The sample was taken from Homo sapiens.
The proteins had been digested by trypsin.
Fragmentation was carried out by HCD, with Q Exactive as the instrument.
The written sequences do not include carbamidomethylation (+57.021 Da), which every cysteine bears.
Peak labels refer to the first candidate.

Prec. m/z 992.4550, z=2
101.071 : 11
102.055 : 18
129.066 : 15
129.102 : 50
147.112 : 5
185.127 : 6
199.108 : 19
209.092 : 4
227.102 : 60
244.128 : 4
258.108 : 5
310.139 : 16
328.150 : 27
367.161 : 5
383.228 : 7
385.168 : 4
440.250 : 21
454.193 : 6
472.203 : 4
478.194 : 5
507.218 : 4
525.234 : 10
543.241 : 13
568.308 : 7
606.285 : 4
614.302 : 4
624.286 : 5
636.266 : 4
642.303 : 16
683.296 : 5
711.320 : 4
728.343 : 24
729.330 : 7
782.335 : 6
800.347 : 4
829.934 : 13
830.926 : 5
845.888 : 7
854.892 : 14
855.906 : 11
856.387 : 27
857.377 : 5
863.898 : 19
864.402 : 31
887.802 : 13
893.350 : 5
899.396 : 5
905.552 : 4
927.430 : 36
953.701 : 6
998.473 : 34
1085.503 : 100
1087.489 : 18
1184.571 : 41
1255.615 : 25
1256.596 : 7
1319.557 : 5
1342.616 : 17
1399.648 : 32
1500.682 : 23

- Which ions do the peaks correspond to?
    185.13 y1 +R(+10)
  383.23 y3 +PT
  440.25 y4 +G
  568.31 y5 +Q
  728.34 y6 +C
  856.39 y7 +Q
  927.43 y8 +A
  998.47 y9 +A
  1085.50 y10 +S
  1184.57 y11 +V
  1255.62 y12 +A
  1342.62 y13 +S
  1399.65 y14 +G
  1500.68 y15 +T
  863.90 y17^2+ +PE
  129.07 b2 +GA
  258.11 b3 +E
  800.35 b9
  899.40 b10 +V
  1256.60 b14
  711.32 y6-NH3
  854.89 y17-H2O^2+
  782.34 b9-H2O
  101.07 a2
  199.11 int(PT)
  209.09 int(EP-H2O)
  227.10 int(EP)
  310.14 int(PET-H2O)
  328.15 int(PET)
  385.17 int(PETG)
  472.20 int(PETGS)
  543.24 int(PETGSA)
  102.06 imm E
  864.40 y17^2+ isotope

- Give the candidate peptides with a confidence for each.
  GAEPETGSAVSAAQCQGPTR(+10) [very strong]

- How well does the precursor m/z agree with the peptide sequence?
  Theoretical m/z = 992.4568, thus error = -1.9 ppm.

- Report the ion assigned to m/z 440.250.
  m/z 440.250 is identified as y4, representing the last 4 residues (GPTR), charge 1+.